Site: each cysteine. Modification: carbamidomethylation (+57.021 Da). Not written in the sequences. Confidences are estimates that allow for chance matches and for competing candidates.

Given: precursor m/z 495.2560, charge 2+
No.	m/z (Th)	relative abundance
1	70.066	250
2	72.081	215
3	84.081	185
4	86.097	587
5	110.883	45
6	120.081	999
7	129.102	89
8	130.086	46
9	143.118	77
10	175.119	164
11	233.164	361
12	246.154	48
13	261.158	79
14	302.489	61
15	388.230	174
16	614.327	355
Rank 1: FLDPEAAAR
Probability correct: 0.99
Not ruled out: none close
Modified residues: none; Molecular formula: C44H68N12O14; Theoretical neutral mass: 988.4978 Da; Matched intensity: 81%; Measured neutral mass: 988.497 Da; Residues whose order the peaks leave open: F1-L2, P4-E5
Matched peaks: 70.066 is Imm-P, 86.097 is Imm-L/I, 120.081 is Imm-F, 175.119 is y1, 233.164 is a2, 246.154 is y2, 261.158 is b2, 388.230 is y4, 614.327 is y6

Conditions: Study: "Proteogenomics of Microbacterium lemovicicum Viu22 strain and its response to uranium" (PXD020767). Source species: Microbacterium sp. LEw-1055. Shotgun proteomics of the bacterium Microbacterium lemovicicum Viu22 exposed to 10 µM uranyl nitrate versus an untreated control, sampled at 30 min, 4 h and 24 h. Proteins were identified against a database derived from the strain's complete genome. Cleaved with trypsin. The instrument was Q Exactive HF.